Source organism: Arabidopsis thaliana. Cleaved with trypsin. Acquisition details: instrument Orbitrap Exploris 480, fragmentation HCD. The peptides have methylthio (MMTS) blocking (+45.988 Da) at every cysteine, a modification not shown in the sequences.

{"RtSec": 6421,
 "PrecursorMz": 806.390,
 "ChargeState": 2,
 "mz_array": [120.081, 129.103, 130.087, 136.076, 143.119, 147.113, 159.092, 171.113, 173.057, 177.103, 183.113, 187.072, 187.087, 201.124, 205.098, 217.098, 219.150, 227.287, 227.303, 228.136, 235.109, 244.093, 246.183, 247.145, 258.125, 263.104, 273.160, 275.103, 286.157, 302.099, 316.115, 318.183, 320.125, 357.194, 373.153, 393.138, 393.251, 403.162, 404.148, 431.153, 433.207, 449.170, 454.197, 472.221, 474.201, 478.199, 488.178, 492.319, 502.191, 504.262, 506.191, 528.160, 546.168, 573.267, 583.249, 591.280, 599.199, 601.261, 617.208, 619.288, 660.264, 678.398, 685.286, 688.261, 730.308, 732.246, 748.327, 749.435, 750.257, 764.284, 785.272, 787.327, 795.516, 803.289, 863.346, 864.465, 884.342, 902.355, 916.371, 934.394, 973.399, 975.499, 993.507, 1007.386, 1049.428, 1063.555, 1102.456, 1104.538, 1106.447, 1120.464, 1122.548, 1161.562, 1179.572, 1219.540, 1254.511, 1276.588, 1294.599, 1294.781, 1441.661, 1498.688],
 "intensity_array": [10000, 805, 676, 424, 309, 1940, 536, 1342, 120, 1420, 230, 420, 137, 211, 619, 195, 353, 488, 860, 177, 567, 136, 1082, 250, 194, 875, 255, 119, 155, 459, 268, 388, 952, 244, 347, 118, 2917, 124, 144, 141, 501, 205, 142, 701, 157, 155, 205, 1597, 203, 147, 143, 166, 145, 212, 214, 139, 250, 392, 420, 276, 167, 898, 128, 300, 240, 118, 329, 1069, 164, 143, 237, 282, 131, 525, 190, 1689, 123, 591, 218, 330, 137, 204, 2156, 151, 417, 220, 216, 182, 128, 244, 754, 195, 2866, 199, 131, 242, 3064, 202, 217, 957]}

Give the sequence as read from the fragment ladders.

The 2+ precursor ion, m/z 806.390, has neutral mass 1610.765 Da.

y series, reading in from the C-terminus, initial value water plus a proton (19.018):
y1 147.113: +128.095 = K
y2 246.183: +99.070 = V
y3 393.251: +147.068 = F
y4 492.319: +99.068 = V
y5 678.398: +186.079 = W
y6 749.435: +71.037 = A
y7 864.465: +115.030 = D
y8 993.507: +129.042 = E
y9 1122.548: +129.041 = E
y10 1179.572: +57.024 = G
y11 1294.599: +115.027 = D
y12 1441.661: +147.062 = F
y13 1498.688: +57.027 = G
Step from the final y ion to the whole peptide (MH+): 113.08 = L/I

b ladder (N-terminus first), start = proton (1.007):
b2 171.113: +170.106 = a gap consistent with A + V, or G + L/I
b3 318.183: +147.070 = F
b4 433.207: +115.024 = D
b 748.327: +315.120 = a gap consistent with E + W
b 863.346: +115.019 = D
b 934.394: +71.048 = A
b 1120.464: +186.070 = W
b 1219.540: +99.076 = V
The gap from the last b ion to the whole peptide (MH+, less water) is 374.22, which corresponds to a gap of unknown composition

The peptide matched here is LGFDGEEDAWVFVK; its mass is calculated as 1610.762 Da. Telling L from I takes more than these masses.

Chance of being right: 99%
Fragment annotation: 120.081 is immonium F | 129.103 is y1-H2O | 130.087 is y1-NH3 | 143.119 is a2 | 147.113 is y1 | 159.092 is immonium W | 171.113 is b2 | 173.057 is int DG | 177.103 is int GF-CO | 187.072 is int GE | 205.098 is int GF | 219.150 is int VF-CO | 235.109 is int FD-CO | 246.183 is y2 | 247.145 is int VF | 258.125 is int AW | 263.104 is int FD | 286.157 is int WV | 302.099 is int DGE | 316.115 is int GEE | 318.183 is b3 | 320.125 is int GFD | 357.194 is int AWV | 373.153 is int DAW | 393.251 is y3 | 433.207 is b4 | 449.170 is int FDGE | 472.221 is b5-H2O | 492.319 is y4 | 504.262 is int AWVF | 601.261 is b6-H2O | 678.398 is y5 | 730.308 is b7-H2O | 748.327 is b7 | 749.435 is y6 | 863.346 is b8 | 864.465 is y7 | 916.371 is b9-H2O | 934.394 is b9 | 975.499 is y8-H2O | 993.507 is y8 | 1102.456 is b10-H2O | 1104.538 is y9-H2O | 1120.464 is b10 | 1122.548 is y9 | 1161.562 is y10-H2O | 1179.572 is y10 | 1219.540 is b11 | 1276.588 is y11-H2O | 1294.599 is y11 | 1441.661 is y12 | 1498.688 is y13